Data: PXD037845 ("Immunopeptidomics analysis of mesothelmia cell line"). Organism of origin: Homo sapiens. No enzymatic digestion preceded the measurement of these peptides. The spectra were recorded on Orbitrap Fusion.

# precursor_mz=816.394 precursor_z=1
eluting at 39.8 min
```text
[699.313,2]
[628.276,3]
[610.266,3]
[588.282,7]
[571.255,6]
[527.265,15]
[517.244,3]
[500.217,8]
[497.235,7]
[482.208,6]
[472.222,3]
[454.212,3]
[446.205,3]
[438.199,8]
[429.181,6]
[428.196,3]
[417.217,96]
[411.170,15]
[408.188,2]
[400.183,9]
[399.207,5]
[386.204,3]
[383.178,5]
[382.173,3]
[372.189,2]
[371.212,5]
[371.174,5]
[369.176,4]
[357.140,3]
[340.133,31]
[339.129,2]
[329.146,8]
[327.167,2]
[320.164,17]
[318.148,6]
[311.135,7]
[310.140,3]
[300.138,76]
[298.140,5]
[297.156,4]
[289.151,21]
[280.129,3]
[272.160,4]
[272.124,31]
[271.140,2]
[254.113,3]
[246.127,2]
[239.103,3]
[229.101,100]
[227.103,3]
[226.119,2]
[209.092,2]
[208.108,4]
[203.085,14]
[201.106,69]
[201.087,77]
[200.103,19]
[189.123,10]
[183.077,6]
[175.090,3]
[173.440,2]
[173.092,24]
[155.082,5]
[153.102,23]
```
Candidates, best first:
1) AEAQPMAV: 0.99
Modifications: none; Theoretical neutral mass: 815.3847 Da; Intensity explained: 46%; Bond coverage: 6 of 7; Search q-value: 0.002; Source protein: Protein PML (PML, P29590); Neutral mass: 815.387 Da
Ions assigned:
* 173.092 = a2
* 189.123 = y2
* 201.087 = b2
* 272.124 = b3
* 297.156 = internal AQP
* 300.138 = internal PMA
* 311.135 = internal EAQ-H2O
* 320.164 = y3
* 329.146 = internal EAQ
* 372.189 = a4
* 382.173 = b4-H2O
* 399.207 = y4-H2O
* 400.183 = b4
* 417.217 = y4
* 428.196 = internal AQPM
* 497.235 = b5
* 610.266 = b6-H2O
* 628.276 = b6
* 699.313 = b7